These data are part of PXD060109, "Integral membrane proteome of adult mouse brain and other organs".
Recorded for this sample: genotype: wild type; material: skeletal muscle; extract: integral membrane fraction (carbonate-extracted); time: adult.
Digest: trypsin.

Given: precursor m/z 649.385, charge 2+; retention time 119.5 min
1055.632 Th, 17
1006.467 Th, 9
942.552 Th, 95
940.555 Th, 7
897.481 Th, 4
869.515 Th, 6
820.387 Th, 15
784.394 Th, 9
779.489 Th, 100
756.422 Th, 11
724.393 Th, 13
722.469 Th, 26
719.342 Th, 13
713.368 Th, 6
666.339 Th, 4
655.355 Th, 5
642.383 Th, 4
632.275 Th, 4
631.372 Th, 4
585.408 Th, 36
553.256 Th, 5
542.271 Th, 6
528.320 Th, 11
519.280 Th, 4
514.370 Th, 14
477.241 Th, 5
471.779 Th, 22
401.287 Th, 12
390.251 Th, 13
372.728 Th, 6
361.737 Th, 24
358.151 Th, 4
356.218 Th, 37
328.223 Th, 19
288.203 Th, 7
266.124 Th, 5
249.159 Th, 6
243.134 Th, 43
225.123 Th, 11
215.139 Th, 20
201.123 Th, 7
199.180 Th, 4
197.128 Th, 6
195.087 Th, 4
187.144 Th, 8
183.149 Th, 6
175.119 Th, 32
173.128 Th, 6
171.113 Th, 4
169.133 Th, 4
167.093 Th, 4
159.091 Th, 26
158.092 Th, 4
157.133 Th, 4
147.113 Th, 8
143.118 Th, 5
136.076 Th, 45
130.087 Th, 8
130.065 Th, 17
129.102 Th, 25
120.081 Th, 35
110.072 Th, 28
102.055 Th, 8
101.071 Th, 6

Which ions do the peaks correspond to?
y1 (175.119), y2 (288.203), y3 (401.287), y4 (514.370), y5 (585.408), y9 (1055.632), y9++ (528.320), b2 (243.134), b7 (784.394), b8 (897.481), y1-NH3 (158.092), b2-H2O (225.123), a2 (215.139), imm E (102.055)

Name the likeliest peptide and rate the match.
IEAENRALILR - 99%

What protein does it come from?
Plectin (Plec, Q9QXS1), residues 2392 to 2402.

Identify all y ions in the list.
y1, y2, y3, y4, y5 and y9.

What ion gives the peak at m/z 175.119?
Ion: y1. m/z: 175.119. Corresponds to the last residue (R), charge 1+.

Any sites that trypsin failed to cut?
1 missed: after R6.